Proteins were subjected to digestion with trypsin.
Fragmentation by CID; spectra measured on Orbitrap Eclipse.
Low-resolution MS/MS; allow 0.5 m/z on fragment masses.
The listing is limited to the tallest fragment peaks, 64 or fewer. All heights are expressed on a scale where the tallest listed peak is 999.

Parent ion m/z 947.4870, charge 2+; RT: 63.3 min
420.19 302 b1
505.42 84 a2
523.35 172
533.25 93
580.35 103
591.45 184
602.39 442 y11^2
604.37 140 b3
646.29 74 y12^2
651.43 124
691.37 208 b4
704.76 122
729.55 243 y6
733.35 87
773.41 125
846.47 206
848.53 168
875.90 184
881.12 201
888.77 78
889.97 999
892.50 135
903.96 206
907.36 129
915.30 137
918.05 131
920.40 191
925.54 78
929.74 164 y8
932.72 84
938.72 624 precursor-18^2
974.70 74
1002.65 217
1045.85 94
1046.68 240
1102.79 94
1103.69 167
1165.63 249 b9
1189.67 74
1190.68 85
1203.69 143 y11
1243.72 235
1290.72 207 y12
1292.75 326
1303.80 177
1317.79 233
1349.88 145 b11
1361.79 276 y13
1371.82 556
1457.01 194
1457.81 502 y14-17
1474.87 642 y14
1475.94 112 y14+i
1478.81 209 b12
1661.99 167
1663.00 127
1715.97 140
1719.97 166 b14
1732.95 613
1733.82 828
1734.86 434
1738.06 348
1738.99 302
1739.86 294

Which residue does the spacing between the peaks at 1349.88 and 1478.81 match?
Delta = 128.93; match: glutamate (E) (residue mass 129.04).

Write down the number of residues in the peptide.
15 residues.

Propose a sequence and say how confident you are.
[+304.2071]-DLASGGC[+57.0215]AELAEIQR
Match probability: 0.99
Alternative assignments: none found

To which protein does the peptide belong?
Ribonuclease PH (rph, A0A5P2AUN7), residues 222 to 236.

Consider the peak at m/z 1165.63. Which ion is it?
You are looking at b9 at m/z 1165.63, which corresponds to the first 9 residues (DLASGGCAE), charge 1+.